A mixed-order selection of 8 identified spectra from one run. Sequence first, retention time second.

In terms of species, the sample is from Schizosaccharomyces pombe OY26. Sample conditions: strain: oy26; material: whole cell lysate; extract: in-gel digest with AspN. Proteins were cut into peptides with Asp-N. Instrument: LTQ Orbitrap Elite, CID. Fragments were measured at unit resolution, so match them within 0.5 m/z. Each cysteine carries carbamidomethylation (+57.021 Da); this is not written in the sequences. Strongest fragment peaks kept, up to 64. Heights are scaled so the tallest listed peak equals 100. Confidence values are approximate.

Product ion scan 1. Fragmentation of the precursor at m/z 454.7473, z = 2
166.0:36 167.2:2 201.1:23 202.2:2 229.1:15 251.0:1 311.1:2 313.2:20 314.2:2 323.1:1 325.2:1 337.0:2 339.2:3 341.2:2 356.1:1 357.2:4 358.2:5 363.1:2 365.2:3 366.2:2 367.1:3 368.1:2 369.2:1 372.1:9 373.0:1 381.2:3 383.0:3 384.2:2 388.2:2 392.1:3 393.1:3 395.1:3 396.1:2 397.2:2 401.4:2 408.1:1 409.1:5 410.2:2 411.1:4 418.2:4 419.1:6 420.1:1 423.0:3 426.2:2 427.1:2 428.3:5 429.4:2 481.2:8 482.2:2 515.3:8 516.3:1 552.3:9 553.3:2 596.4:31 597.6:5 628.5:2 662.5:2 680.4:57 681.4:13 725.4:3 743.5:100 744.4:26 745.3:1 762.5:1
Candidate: DIKAPAFF
Confidence: confident
Alternative assignments: none
Fragment ions: y1 = 166.0, a2 = 201.1, b2 = 229.1, y2 = 313.2, b3-H2O = 339.2, b3 = 357.2, b7++ = 372.1, b4 = 428.3, b4 13C = 429.4, y4 = 481.2, y4 13C = 482.2, y5 = 552.3, y5 13C = 553.3, b6 = 596.4, y6 = 680.4, y6 13C = 681.4, b7-H2O = 725.4, b7 = 743.5, b7 13C = 744.4
tR = 93.8 min

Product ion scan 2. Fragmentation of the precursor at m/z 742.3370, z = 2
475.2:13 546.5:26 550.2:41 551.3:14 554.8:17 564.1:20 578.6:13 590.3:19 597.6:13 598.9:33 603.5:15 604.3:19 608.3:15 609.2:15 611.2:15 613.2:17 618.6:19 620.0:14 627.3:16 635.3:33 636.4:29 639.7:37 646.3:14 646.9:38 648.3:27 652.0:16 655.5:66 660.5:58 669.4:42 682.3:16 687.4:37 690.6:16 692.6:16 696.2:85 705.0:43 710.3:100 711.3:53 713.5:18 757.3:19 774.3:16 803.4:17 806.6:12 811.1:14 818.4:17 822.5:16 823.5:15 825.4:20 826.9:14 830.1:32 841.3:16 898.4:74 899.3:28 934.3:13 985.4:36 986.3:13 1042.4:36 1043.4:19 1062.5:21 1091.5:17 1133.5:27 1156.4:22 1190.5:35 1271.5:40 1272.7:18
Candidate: VIDNGSGMCKAGFAG
Confidence: confident
Alternative assignments: none
Fragment ions: y6 = 550.2, y6 13C = 551.3, b13++ = 669.4, b14++ = 705.0, y7 = 710.3, y7 13C = 711.3, b8-NH3 = 757.3, b8 = 774.3, y8 = 841.3, y9 = 898.4, y9 13C = 899.3, b9 = 934.3, y10 = 985.4, y10 13C = 986.3, y11 = 1042.4, y11 13C = 1043.4, b10 = 1062.5, b11 = 1133.5, y12 = 1156.4, b12 = 1190.5, y13 = 1271.5, y13 13C = 1272.7
tR = 60.6 min

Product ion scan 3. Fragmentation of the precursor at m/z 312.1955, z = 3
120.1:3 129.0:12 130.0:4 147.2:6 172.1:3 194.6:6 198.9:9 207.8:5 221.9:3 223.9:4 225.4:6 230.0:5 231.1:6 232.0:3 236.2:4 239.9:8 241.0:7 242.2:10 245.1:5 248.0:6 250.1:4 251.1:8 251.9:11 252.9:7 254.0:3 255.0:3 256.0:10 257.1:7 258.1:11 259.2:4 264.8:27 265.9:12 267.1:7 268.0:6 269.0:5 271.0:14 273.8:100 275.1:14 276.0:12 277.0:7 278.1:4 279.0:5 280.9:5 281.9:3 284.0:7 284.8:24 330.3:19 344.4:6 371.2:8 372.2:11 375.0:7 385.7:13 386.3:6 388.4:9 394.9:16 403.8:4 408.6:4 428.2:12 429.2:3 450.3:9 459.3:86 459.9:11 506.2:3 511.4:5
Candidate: QFLGTLKK
Confidence: confident
Alternative assignments: none
Fragment ions: y1 = 147.2, b2-H2O or y2-NH3 = 258.1, y5++ = 273.8, y2 = 275.1, y6++ = 330.3, b3-H2O or y3-NH3 = 371.2, b3-NH3 = 372.2, b7++ or y7-H2O++ = 394.9
tR = 48.5 min

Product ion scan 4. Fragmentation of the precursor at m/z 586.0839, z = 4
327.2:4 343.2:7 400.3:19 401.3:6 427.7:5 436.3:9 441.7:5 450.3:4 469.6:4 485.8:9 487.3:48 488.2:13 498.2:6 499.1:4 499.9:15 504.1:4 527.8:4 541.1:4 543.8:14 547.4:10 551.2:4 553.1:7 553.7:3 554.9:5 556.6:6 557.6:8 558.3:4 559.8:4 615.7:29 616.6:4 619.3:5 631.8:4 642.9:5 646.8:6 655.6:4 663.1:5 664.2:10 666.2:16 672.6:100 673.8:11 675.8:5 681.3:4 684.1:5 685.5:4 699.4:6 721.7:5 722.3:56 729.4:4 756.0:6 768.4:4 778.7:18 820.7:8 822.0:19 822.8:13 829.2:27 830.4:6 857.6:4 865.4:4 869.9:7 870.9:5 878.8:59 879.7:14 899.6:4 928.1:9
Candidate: DRKVSLSLVNGPRSFVVSGPAR
Confidence: confident
Alternative assignments: none
Fragment ions: y4 or b3 = 400.3, y5 = 487.3, y5 13C = 488.2, b9++ = 499.9, y12++ = 615.7, y13++ = 672.6, y7 = 685.5, b6 = 699.4, y14++ = 722.3, b7-H2O = 768.4, y15++ = 778.7, y16++ = 822.0, b15++ = 829.2, y17++ or b16++ = 878.8, b8 = 899.6, b17++ = 928.1
tR = 72.6 min

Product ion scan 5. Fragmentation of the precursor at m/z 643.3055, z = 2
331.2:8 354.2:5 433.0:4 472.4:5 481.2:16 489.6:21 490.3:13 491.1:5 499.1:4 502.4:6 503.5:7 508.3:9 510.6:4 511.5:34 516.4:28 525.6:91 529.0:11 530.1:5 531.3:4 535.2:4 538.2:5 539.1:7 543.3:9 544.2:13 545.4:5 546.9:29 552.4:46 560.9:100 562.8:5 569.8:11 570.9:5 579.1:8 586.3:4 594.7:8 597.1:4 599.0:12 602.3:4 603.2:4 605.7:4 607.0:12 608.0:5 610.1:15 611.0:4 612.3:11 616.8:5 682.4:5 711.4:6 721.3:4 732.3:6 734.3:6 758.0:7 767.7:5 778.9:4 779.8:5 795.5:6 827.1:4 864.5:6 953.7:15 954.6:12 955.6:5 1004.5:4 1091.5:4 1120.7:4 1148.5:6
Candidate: HGSRNPTGGNAAF
Confidence: confident
Alternative assignments: none
Fragment ions: b10++ = 489.6, b11++ = 525.6, b5-NH3 = 535.2, b5 = 552.4, b12++ = 560.9, y8 = 734.3, b9 = 864.5, y10 = 1004.5, y11 = 1091.5, y12 = 1148.5
tR = 37.5 min

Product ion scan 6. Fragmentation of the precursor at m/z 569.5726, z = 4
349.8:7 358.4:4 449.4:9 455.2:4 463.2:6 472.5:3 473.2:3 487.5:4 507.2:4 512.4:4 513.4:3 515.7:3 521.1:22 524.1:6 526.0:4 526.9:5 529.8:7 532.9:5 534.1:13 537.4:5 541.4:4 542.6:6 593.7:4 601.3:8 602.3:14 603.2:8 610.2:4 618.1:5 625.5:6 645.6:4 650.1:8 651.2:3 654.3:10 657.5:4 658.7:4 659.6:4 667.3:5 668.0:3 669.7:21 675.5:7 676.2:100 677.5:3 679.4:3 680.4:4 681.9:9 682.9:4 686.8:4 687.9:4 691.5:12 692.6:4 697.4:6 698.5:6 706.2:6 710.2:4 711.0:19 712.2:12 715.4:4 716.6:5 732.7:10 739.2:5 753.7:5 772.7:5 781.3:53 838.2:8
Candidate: AAKTTKNPLFVSRPRSFGIGQ
Confidence: confident
Alternative assignments: none
Fragment ions: b5 = 473.2, y5 or y14+++ = 521.1, b6 = 601.3, y11++ = 602.3, y12++ = 676.2, b19+++ = 691.5, b7 = 715.4, y13++ = 732.7, y14++ = 781.3, y15++ = 838.2
tR = 61.2 min

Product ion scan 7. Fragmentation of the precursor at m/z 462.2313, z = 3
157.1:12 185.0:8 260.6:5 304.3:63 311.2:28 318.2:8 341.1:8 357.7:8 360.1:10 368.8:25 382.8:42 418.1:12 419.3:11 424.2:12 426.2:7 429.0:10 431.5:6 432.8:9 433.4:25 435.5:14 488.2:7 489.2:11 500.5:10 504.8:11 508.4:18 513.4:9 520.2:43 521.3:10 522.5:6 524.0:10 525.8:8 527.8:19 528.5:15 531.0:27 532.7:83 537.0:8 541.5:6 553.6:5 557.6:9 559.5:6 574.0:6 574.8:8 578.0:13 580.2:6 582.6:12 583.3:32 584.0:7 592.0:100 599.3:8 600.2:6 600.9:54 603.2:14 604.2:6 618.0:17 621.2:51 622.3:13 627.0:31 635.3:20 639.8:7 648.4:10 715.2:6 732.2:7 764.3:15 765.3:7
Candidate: AIRFFETCRAN
Confidence: confident
Alternative assignments: none
Fragment ions: a2 = 157.1, b2 = 185.0, y4++ = 260.6, y5++ = 311.2, b5++ = 318.2, b3 = 341.1, y3 = 360.1, b6++ = 382.8, b7++ = 433.4, b4 = 488.2, b8++ = 513.4, y4 = 520.2, y4 13C = 521.3, y9++ = 600.9, y5 = 621.2, y5 13C = 622.3, b10++ = 627.0, b5 = 635.3, b6 = 764.3, b6 13C = 765.3
tR = 61.3 min

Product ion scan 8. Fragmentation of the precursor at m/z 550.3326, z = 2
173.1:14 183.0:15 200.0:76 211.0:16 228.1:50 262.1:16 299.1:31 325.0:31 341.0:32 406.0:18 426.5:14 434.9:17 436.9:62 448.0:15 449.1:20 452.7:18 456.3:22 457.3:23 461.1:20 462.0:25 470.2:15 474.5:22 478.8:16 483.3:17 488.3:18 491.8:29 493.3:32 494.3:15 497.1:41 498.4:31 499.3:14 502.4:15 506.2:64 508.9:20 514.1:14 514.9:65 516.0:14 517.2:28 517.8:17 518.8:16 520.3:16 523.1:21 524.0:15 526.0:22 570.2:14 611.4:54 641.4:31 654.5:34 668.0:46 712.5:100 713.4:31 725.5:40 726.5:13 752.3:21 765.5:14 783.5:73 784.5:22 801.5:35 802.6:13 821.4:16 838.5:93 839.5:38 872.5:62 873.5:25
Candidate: NLAARKAITAA
Confidence: confident
Alternative assignments: none
Fragment ions: a2 = 200.0, b2-NH3 = 211.0, b2 = 228.1, y3 = 262.1, b3 = 299.1, y9++ = 436.9, y10++ = 493.3, b6 = 654.5, b7 = 725.5, b7 13C = 726.5, y8 = 801.5, y8 13C = 802.6, b8 = 838.5, b8 13C = 839.5, y9 = 872.5, y9 13C = 873.5
tR = 40.8 min